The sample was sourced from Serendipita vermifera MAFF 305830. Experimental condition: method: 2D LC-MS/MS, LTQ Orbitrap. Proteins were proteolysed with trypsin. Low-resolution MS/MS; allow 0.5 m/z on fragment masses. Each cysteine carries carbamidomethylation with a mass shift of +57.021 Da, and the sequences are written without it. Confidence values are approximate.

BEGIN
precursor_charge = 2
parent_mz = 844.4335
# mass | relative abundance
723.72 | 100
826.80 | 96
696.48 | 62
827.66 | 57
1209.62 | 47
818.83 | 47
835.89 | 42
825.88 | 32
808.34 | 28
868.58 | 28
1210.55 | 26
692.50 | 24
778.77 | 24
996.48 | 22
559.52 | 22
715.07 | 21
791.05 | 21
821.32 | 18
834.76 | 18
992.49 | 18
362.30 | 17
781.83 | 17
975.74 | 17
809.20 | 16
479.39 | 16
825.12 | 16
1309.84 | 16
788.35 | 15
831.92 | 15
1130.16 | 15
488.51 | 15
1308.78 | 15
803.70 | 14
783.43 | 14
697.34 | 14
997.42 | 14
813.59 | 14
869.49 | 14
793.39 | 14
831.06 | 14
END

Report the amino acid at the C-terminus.
Arginine, i.e. R.

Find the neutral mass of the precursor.
1686.852 Da, where the mass equals 2 times (m/z − 1.00728).

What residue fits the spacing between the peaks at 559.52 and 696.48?
For a gap of 136.96, the match is histidine (H), with residue mass 137.06.

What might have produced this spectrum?
NQHVNVQGDHASIIR 0.99

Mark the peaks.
{"723.72": "y13++", "696.48": "y6", "1209.62": "y11", "835.89": "precursor-H2O++", "868.58": "y8", "1210.55": "y11 13C", "692.50": "b6", "996.48": "y9", "559.52": "y5", "992.49": "b9", "362.30": "b3-H2O", "479.39": "b4", "488.51": "y4", "1308.78": "y12", "697.34": "y6 13C", "997.42": "y9 13C", "869.49": "y8 13C"}

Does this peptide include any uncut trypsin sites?
Zero.

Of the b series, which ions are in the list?
b4, b6 and b9.

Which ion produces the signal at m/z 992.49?
The signal at m/z 992.49 corresponds to b9, namely the first 9 residues (NQHVNVQGD), charge 1+.